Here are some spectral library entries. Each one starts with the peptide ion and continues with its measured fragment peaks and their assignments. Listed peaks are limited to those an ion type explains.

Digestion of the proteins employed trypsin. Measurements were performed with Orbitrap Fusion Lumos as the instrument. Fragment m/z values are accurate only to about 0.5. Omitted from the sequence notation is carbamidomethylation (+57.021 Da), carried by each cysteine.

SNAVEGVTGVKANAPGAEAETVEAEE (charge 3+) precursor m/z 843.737
```text
259.12   540 (y2-H2O)
273.13   491 (b3)
355.18   261 (b4-NH3)
372.27   233 (b4)
541.34   249 (b6-NH3)
741.42   200 (b8-NH3)
758.41   199 (b8)
762.58   192 (b17^2+)
808.58   334 (y16^2+)
862.65   230 (b19^2+)
914.58   311 (b10)
927.41   434 (b20^2+)
968.76   387 (b21-H2O^2+)
977.69   210 (b21^2+ or y20-H2O^2+)
1095.65   217 (b12-H2O)
1113.69   213 (b12)
1227.65   296 (b13)
1231.63   190 (y12)
1298.68   999 (b14)
```
Confidence in the match: 99%

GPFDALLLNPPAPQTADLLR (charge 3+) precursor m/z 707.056
```text
284.19   107 (b3-H2O)
401.26   102 (y3)
457.40   281 (y8^2+)
541.41   103 (y10^2+)
590.02   999 (y11^2+)
601.41   113 (b6)
688.46   358 (y6)
714.47   139 (b7)
716.50   93 (b14^2+)
799.44   125 (y7-NH3 or a8)
802.54   126 (b16^2+)
816.42   143 (y7)
827.55   232 (b8)
909.47   98 (y17^2+)
913.53   540 (y8)
916.59   92 (b18^2+)
924.51   129 (b9-NH3)
941.55   215 (b9)
984.48   144 (y9)
1081.67   334 (y10)
1178.61   213 (y11)
```
Confidence in the match: 99%

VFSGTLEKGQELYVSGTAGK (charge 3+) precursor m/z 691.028
```text
219.22   187 (a2)
247.17   86 (b2)
433.31   55 (y5)
520.35   191 (y6)
588.89   36 (b11^2+)
619.41   191 (y7)
669.34   45 (y13^2+)
734.16   62 (y14^2+)
782.45   225 (y8)
790.66   89 (y15^2+)
860.45   45 (y17-H2O^2+)
869.69   194 (y17^2+)
895.51   148 (y9)
904.23   213 (y18-H2O^2+)
913.22   999 (y18^2+)
986.77   215 (y19^2+)
1024.58   83 (y10)
1176.63   72 (b11)
1191.66   37 (y12-H2O)
1209.64   226 (y12)
1289.75   40 (b12)
1337.78   87 (y13)
1466.83   52 (y14)
```
Confidence in the match: 99%